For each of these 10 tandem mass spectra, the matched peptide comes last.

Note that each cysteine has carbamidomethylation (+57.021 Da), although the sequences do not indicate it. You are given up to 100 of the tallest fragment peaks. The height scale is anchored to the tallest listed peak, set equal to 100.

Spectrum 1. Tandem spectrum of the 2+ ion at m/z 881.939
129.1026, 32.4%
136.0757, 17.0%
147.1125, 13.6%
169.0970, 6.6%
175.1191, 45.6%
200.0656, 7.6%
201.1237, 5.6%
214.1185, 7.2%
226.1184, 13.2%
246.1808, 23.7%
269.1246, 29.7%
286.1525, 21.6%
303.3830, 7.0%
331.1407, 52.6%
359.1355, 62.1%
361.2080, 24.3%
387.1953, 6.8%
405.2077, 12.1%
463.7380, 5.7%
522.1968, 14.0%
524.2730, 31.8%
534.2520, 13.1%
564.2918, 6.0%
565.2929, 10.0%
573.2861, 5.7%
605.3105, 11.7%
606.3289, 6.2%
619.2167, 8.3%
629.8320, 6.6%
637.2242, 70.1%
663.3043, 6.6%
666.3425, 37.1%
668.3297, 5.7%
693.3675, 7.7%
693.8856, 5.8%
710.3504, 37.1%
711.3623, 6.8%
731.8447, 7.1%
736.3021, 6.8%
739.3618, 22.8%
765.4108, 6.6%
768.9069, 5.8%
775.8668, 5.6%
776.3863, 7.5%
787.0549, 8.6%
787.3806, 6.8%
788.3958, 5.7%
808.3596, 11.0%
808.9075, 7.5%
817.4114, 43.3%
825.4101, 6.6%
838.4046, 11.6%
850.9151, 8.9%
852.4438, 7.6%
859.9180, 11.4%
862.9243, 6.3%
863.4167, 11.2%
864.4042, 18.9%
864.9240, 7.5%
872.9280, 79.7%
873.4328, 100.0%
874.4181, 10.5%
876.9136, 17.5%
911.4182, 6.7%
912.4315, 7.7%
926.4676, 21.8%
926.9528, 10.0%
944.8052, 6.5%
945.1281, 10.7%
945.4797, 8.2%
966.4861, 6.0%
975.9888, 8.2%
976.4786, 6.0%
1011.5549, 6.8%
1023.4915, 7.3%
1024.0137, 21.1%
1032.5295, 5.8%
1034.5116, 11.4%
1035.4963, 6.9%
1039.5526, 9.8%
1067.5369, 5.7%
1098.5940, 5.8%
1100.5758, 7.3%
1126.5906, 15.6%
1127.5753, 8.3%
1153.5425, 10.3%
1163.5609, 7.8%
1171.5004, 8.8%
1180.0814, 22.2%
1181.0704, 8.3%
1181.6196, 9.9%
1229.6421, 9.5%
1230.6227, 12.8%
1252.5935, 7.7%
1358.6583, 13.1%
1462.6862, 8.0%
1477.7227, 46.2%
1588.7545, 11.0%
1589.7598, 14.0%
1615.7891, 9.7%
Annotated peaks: 175.12 y1; 405.21 y3; 534.25 y4; 663.30 y5; 911.42 y7; 1153.54 y9; 1252.59 y10; 1477.72 y12; 817.41 y13^2+; 286.15 b2; 739.36 b6; 852.44 b7; 1100.58 b9; 1358.66 b11; 1588.75 b13; 387.20 y3-18; 1615.79 y13-18; 808.91 y13-17^2+; 269.12 b2-17; 872.93 prec-18^2+; 873.43 prec-17^2+; 1589.76 b13 isotope
Peptide call: ERPQVELTFEETER
Match probability: 0.99
Competing matches: none
Modifications: none
Backbone bonds with an ion: 10 of 13
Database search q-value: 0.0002
Stretches of unproven order: P3-Q4, T8-F9, T12-E13

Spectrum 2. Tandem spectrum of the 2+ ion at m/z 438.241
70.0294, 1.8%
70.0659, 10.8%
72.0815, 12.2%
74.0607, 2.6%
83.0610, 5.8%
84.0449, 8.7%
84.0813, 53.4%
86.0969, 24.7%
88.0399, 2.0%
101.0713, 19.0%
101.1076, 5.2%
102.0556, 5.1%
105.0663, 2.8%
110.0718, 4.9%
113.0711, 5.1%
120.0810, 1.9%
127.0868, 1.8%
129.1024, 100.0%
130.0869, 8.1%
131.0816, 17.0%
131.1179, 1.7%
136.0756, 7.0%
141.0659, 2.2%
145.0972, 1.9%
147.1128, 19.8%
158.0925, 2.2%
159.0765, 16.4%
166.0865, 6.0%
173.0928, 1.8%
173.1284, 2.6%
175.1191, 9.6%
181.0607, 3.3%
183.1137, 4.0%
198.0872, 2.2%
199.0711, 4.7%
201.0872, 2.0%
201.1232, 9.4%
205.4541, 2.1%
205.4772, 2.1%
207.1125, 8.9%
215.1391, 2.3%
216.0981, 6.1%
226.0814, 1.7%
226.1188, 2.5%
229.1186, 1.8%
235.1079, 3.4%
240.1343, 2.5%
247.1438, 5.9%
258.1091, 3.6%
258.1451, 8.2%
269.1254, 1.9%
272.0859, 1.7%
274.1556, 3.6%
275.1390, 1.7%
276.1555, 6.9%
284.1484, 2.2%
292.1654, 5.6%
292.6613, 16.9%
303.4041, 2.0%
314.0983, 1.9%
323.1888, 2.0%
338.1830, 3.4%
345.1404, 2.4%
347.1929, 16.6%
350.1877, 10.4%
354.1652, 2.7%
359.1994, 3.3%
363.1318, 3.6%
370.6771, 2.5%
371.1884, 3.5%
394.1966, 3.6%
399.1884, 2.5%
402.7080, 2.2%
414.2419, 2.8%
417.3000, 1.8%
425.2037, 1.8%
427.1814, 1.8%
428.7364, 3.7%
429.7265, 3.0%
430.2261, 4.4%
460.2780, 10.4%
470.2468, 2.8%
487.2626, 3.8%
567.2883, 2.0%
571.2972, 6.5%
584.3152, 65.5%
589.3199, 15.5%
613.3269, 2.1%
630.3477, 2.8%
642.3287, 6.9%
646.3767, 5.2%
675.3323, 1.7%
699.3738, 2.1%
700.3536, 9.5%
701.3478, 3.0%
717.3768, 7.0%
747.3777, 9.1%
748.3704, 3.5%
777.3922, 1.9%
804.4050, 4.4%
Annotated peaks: 175.12 y1; 359.20 y3; 487.26 y4; 584.32 y5; 292.66 y5^2+; 747.38 y6; 292.17 b2; 158.09 y1-17; 567.29 y5-17; 284.15 y5-17^2+; 274.16 b2-18; 275.14 b2-17; 101.11 a1; 429.73 prec-17^2+; 70.07 imm P; 84.04 imm Q-17; 84.08 imm K-17; 101.07 imm Q; 136.08 imm Y
Peptide call: KYPQSPR
Match probability: 0.95
Competing matches: none
Modifications: none
Backbone bonds with an ion: 5 of 6
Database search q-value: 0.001
Stretches of unproven order: S5-P6

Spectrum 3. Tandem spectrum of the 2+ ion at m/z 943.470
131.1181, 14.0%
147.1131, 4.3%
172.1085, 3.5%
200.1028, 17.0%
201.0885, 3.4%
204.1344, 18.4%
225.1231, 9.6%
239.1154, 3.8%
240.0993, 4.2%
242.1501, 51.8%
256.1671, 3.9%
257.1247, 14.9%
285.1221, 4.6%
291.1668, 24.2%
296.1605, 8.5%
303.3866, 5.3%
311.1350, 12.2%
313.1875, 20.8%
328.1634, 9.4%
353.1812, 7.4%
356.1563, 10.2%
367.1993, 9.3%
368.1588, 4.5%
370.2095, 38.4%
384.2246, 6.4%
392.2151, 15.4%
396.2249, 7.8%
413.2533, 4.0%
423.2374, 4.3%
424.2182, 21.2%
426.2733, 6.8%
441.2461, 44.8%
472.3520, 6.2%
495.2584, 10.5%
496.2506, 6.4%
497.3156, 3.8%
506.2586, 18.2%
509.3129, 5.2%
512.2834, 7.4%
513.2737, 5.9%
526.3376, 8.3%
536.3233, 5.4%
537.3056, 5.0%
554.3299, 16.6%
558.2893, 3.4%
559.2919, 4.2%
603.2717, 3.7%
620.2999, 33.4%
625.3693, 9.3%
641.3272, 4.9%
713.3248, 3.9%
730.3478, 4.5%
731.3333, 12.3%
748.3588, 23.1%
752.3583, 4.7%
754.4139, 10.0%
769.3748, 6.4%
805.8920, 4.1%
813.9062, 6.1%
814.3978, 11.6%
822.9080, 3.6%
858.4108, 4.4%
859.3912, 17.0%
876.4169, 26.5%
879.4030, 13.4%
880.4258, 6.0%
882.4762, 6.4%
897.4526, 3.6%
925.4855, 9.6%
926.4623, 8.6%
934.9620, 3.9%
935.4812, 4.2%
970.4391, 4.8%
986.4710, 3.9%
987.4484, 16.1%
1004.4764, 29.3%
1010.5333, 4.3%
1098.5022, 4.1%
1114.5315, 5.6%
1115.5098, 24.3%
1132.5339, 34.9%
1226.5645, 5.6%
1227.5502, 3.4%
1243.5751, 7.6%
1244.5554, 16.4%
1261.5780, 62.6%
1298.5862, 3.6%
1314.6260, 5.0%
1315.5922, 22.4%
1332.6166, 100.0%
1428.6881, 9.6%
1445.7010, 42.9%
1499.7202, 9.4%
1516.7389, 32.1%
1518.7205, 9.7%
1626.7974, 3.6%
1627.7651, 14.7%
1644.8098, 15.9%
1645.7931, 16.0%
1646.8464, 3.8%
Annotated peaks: 147.11 y1; 204.13 y2; 291.17 y3; 392.22 y4; 506.26 y5; 620.30 y6; 748.36 y7; 876.42 y8; 1004.48 y9; 1132.53 y10; 1261.58 y11; 1332.62 y12; 1445.70 y13; 1516.74 y14; 1644.81 y15; 822.91 y15^2+; 242.15 b2; 370.21 b3; 441.25 b4; 554.33 b5; 625.37 b6; 754.41 b7; 882.48 b8; 1010.53 b9; 603.27 y6-17; 730.35 y7-18; 731.33 y7-17; 858.41 y8-18; 859.39 y8-17; 986.47 y9-18; 987.45 y9-17; 1114.53 y10-18; 1115.51 y10-17; 1243.58 y11-18; 1244.56 y11-17; 1315.59 y12-17; 1428.69 y13-17; 1499.72 y14-17; 1626.80 y15-18; 1627.77 y15-17; 225.12 b2-17; 353.18 b3-17; 423.24 b4-18; 424.22 b4-17; 536.32 b5-18; 537.31 b5-17; 413.25 a4; 526.34 a5; 934.96 prec-17^2+; 172.11 internal QA-28; 200.10 internal QA; 201.09 internal AE; 256.17 internal ALA; 257.12 internal QQ; 313.19 internal QAL; 328.16 internal QQA; 384.22 internal QALA
Peptide call: LQQALAEQQQQNNTSGK
Match probability: 0.99
Competing matches: none
Modifications: none
Backbone bonds with an ion: 15 of 16
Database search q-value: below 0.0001
Stretches of unproven order: L1-Q2

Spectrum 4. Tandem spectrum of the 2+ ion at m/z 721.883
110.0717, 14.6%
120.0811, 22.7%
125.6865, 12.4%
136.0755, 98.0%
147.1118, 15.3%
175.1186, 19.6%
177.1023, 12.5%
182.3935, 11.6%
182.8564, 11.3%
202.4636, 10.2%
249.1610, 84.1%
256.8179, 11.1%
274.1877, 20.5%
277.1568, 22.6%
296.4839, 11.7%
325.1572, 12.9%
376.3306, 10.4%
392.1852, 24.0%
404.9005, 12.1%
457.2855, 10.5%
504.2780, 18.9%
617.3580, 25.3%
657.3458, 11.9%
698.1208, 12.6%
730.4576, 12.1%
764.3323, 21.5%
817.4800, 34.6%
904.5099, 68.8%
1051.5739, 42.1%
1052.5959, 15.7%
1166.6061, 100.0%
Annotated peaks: 175.12 y1; 274.19 y2; 504.28 y4; 617.36 y5; 730.46 y6; 817.48 y7; 904.51 y8; 1051.57 y9; 1166.61 y10; 277.16 b2; 392.19 b3; 249.16 a2; 120.08 imm F; 136.08 imm Y
Peptide call: YLDFSSIITEVR
Match probability: 0.99
Competing matches: none
Modifications: none
Backbone bonds with an ion: 9 of 11
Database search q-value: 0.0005
Stretches of unproven order: Y1-L2, T9-E10

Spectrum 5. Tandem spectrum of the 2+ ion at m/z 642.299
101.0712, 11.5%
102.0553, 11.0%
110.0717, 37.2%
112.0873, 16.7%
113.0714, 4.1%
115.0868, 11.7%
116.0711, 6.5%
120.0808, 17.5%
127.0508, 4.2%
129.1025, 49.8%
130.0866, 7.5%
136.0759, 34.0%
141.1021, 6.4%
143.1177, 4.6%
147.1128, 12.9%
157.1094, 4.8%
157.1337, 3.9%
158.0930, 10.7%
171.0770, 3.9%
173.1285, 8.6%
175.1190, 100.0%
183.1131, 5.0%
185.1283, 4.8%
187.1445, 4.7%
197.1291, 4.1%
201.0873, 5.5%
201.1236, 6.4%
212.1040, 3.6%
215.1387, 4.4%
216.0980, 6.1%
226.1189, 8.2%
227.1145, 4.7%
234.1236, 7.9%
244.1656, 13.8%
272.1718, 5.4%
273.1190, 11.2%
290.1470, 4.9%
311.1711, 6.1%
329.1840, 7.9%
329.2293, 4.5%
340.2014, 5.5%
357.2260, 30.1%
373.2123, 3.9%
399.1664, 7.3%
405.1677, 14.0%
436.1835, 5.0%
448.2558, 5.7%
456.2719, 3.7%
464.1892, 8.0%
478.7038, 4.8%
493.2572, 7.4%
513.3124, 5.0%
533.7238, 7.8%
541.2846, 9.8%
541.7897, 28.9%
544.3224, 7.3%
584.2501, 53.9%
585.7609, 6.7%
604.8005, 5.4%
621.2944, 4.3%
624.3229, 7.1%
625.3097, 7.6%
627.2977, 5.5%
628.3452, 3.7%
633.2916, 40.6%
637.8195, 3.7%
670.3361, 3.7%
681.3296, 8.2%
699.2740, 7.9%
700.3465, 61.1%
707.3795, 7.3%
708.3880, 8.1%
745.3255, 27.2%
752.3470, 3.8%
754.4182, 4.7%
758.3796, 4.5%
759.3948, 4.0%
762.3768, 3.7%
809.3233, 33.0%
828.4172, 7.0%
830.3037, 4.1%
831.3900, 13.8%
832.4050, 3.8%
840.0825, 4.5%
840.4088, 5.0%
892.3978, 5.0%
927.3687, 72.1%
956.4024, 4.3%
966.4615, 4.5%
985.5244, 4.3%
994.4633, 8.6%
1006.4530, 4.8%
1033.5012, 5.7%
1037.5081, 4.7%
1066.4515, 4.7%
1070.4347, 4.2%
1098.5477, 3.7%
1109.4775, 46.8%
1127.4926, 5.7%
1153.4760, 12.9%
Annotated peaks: 175.12 y1; 290.15 y2; 584.25 y4; 699.27 y5; 927.37 y7; 464.19 y7^2+; 585.76 y9^2+; 201.12 b2; 357.23 b3; 700.35 b6; 831.39 b7; 994.46 b8; 1109.48 b9; 157.11 y1-18; 158.09 y1-17; 273.12 y2-17; 436.18 y3-17; 1066.45 y8-17; 533.72 y8-17^2+; 1153.48 y9-17; 183.11 b2-18; 340.20 b3-17; 173.13 a2; 329.23 a3; 966.46 a8; 633.29 prec-18^2+; 112.09 imm R-17; 136.08 imm Y
Peptide call: ISRPMDMYDR
Match probability: 0.99
Competing matches: none
Modifications: none
Backbone bonds with an ion: 8 of 9
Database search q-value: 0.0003
Stretches of unproven order: P4-M5

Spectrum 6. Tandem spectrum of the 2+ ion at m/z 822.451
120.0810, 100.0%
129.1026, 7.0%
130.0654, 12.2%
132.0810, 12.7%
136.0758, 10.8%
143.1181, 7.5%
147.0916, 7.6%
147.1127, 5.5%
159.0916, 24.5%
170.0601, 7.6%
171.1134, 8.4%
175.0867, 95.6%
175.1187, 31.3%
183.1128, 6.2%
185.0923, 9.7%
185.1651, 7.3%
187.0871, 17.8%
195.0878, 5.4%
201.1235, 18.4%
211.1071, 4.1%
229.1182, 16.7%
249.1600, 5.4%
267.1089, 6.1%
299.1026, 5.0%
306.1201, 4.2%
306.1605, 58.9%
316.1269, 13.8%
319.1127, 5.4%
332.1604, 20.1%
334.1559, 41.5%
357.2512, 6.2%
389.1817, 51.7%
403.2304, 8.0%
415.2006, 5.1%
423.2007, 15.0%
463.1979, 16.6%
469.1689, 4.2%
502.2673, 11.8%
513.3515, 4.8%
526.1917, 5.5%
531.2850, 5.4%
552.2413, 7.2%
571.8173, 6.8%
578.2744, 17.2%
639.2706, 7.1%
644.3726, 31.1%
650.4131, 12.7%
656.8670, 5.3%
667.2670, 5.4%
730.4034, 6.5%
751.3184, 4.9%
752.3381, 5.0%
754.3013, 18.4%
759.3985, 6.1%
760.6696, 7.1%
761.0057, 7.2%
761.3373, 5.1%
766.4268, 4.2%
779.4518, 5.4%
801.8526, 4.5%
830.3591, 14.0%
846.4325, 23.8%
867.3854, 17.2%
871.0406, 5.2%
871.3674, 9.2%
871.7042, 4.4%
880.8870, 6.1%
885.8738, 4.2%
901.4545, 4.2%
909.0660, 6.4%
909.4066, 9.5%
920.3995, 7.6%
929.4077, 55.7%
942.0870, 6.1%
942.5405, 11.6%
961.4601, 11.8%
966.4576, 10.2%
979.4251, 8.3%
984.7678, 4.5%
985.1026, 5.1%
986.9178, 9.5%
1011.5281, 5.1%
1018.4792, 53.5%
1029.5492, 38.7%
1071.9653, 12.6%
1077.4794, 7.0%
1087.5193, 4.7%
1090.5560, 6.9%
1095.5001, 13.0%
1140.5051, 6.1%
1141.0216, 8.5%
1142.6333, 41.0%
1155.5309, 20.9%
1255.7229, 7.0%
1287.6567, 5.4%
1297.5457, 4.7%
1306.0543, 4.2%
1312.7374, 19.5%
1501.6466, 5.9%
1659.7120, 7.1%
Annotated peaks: 147.11 y1; 357.25 y3; 513.35 y4; 650.41 y5; 779.45 y6; 1029.55 y8; 1142.63 y9; 571.82 y9^2+; 1255.72 y10; 1312.74 y11; 656.87 y11^2+; 730.40 y12^2+; 185.09 b2; 332.16 b3; 389.18 b4; 502.27 b5; 1287.66 b11; 129.10 y1-18; 1011.53 y8-18; 120.08 imm F; 136.08 imm Y
Peptide call: (ac)-AAFGILSYEHRPLK
Match probability: 0.99
Competing matches: none
Modifications: acetylation on the N-terminus
Backbone bonds with an ion: 10 of 13
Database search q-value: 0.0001
Stretches of unproven order: A1-A2, S7-Y8, P12-L13

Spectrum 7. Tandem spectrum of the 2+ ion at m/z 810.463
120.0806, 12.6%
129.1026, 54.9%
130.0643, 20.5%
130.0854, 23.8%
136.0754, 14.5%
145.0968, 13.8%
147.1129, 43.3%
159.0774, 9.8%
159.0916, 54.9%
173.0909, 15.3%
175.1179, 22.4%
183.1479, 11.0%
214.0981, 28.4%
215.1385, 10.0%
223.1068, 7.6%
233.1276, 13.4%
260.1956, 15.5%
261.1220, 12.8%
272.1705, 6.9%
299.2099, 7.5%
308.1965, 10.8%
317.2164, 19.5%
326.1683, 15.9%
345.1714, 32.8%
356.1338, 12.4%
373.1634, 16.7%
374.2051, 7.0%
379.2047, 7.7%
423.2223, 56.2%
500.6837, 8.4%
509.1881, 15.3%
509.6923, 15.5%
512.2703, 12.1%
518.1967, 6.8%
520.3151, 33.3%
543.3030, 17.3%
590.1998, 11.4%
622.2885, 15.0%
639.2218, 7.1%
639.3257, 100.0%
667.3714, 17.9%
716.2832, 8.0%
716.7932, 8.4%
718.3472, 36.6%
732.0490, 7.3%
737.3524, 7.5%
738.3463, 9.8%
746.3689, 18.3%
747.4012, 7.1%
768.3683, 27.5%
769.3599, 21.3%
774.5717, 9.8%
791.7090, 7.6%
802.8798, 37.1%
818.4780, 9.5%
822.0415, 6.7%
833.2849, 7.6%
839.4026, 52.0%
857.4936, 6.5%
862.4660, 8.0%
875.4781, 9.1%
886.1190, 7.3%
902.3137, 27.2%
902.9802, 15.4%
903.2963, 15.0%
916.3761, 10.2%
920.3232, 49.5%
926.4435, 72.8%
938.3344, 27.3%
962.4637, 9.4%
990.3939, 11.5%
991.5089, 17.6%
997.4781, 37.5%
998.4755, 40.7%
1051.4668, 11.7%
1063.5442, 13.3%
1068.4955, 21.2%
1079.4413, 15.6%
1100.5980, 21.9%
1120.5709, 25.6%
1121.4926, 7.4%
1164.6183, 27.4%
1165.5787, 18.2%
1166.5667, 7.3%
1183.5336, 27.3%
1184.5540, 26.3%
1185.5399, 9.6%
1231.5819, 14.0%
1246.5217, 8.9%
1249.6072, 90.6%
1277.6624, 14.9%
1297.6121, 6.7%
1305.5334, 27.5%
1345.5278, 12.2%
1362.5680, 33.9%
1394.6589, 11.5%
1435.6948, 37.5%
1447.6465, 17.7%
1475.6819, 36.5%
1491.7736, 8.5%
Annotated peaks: 147.11 y1; 260.20 y2; 520.32 y4; 667.37 y5; 875.48 y7; 1063.54 y9; 1164.62 y10; 1100.60 b10; 129.10 y1-18; 130.09 y1-17; 120.08 imm F; 136.08 imm Y
Peptide call: KTILTTSHAFPYIK
Match probability: 0.90
Competing matches: none
Modifications: none
Backbone bonds with an ion: 7 of 13
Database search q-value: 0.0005
Stretches of unproven order: K1-L4, T6-S7, H8-A9, P11-Y12

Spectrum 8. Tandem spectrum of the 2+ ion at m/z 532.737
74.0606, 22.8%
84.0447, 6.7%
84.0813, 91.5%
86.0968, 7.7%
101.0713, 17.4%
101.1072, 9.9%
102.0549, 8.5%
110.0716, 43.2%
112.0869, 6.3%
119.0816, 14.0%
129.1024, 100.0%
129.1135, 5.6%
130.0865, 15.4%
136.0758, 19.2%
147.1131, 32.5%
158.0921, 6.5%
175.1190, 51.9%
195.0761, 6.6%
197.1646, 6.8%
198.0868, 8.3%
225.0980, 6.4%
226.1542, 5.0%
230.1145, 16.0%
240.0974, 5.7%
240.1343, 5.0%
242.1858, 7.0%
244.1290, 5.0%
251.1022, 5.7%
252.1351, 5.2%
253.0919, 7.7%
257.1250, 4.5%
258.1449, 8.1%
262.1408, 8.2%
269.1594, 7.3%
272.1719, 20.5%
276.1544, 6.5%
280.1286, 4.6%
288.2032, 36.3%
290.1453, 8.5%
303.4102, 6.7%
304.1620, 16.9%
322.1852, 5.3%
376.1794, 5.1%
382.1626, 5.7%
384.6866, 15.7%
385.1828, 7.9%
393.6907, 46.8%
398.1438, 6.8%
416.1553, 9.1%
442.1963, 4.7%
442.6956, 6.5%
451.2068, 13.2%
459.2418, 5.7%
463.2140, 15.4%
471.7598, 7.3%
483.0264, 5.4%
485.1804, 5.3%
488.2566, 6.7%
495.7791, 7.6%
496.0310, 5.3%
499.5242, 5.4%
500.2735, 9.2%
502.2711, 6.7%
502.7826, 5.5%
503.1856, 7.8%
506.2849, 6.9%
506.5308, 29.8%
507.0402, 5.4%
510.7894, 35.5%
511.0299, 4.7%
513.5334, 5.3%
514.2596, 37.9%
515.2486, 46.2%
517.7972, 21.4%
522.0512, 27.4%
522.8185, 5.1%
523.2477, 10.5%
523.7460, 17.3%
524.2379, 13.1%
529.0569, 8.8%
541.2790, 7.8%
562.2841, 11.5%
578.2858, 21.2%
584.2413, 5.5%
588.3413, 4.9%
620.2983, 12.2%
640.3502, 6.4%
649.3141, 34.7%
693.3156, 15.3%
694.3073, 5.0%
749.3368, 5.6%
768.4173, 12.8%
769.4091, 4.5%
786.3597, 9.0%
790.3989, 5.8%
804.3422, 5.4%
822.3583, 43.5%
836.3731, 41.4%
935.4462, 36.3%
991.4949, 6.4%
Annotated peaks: 147.11 y1; 262.14 y2; 376.18 y3; 463.21 y4; 562.28 y5; 649.31 y6; 786.36 y7; 393.69 y7^2+; 451.21 y8^2+; 416.16 b3; 503.19 b4; 129.10 y1-18; 130.09 y1-17; 244.13 y2-18; 384.69 y7-18^2+; 385.18 y7-17^2+; 442.20 y8-18^2+; 442.70 y8-17^2+; 398.14 b3-18; 485.18 b4-18; 584.24 b5-18; 251.10 a2; 84.08 imm K-17; 101.11 imm K; 110.07 imm H; 136.08 imm Y
Peptide call: YDHSVSNDK
Match probability: 0.99
Competing matches: none
Modifications: none
Backbone bonds with an ion: 8 of 8
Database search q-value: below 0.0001
Stretches of unproven order: none

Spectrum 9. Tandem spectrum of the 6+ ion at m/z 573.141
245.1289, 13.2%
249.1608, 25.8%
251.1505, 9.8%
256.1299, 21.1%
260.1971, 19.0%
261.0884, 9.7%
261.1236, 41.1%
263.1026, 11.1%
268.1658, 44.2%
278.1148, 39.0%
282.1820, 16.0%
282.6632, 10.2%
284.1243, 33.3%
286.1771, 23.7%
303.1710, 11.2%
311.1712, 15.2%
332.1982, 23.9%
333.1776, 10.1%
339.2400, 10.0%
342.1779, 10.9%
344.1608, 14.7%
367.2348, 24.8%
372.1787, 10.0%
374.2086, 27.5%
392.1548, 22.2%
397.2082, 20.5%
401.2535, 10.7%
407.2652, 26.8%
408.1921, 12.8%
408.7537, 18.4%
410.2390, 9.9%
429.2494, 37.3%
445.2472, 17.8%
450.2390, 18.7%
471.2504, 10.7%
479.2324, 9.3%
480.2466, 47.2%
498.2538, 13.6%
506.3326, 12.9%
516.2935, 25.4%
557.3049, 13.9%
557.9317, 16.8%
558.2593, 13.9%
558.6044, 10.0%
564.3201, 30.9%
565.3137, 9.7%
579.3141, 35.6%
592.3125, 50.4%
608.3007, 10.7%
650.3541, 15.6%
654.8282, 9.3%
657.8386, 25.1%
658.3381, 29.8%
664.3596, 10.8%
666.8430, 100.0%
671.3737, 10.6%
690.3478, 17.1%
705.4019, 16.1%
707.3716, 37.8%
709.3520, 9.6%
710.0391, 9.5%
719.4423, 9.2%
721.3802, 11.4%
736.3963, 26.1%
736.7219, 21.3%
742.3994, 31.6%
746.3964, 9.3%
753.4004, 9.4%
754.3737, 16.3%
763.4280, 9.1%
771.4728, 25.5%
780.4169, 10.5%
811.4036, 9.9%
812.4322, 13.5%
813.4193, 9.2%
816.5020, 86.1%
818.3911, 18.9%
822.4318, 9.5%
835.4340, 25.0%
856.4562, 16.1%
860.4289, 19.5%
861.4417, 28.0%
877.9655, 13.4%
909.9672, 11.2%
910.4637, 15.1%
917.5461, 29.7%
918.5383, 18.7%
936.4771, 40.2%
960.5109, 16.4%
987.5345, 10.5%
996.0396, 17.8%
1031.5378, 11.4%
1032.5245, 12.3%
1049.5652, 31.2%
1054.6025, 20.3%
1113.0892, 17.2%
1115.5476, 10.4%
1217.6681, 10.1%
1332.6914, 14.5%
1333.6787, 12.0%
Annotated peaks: 260.20 y2; 407.27 y3; 506.33 y4; 719.44 y6; 816.50 y7; 408.75 y7^2+; 917.55 y8; 1054.60 y9; 1217.67 y10; 877.97 y14^2+; 996.04 y16^2+; 664.36 y16^3+; 710.04 y17^3+; 1113.09 y18^2+; 742.40 y18^3+; 910.46 y22^3+; 332.20 b3; 429.25 b4; 592.31 b5; 705.40 b6; 987.53 y16-17^2+; 401.25 a4; 564.32 a5; 311.17 internal PNV; 342.18 internal NNL; 372.18 internal PHH; 374.21 internal PYL; 392.15 internal YNN; 408.19 internal FPY; 410.24 internal PNVV; 479.23 internal AFPY; 557.30 internal PNVVF; 608.30 internal PHHVH
Peptide call: IAFPYLYNNLPHHVHLTWYHTPNVVFIK
Match probability: 0.99
Competing matches: none
Modifications: none
Backbone bonds with an ion: 16 of 27
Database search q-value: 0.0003
Stretches of unproven order: I1-F3, Y7-L10, H13-V14, H15-W18, N23-V24, I27-K28

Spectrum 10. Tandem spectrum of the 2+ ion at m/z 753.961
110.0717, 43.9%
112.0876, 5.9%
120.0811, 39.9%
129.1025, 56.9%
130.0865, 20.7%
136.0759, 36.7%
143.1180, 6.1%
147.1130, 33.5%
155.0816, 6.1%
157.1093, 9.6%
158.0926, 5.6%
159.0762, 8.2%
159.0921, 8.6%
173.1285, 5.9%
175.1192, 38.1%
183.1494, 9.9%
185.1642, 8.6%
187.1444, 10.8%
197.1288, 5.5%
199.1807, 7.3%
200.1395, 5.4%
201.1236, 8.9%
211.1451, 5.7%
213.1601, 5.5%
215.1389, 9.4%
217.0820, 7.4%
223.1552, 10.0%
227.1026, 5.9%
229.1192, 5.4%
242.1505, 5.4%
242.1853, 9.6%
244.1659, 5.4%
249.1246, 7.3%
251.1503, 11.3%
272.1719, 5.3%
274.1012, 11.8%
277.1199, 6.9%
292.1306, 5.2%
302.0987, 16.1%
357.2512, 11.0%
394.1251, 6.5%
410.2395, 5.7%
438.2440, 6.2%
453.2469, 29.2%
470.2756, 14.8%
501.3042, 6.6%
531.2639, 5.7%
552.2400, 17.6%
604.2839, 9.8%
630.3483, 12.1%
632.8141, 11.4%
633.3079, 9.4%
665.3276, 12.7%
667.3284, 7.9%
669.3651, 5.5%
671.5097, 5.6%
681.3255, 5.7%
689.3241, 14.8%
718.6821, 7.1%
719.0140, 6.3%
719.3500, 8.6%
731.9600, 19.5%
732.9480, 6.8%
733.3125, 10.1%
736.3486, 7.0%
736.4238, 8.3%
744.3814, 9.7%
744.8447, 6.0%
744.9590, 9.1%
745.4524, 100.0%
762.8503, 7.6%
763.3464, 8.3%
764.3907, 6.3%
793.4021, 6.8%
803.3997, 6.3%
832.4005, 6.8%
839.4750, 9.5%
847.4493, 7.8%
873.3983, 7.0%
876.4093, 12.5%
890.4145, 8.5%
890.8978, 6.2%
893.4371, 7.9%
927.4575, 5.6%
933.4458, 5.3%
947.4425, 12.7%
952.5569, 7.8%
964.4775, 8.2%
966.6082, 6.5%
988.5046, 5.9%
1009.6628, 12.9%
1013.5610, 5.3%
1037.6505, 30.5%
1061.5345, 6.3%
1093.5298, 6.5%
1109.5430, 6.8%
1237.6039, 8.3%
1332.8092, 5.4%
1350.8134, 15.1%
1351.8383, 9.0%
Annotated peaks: 175.12 y1; 470.28 y4; 669.37 y6; 839.48 y8; 952.56 y9; 1350.81 y13; 966.61 b9; 1037.65 b10; 1332.81 b13; 157.11 y1-18; 158.09 y1-17; 453.25 y4-17; 744.96 prec-18^2+; 745.45 prec-17^2+; 410.24 internal LQAP; 112.09 imm R-17
Peptide call: RLATLLGLQAPPTR
Match probability: 0.99
Competing matches: none
Modifications: none
Backbone bonds with an ion: 7 of 13
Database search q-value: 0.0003
Stretches of unproven order: L2-L5, G7-L8, P11-T13

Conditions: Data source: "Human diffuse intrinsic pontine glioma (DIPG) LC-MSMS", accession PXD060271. Sample organism: Homo sapiens. Conditions of this sample: material: cells; extract: anti-Flag immunoprecipitation. Protein digestion was performed with trypsin. Measured on Q Exactive HF (HCD).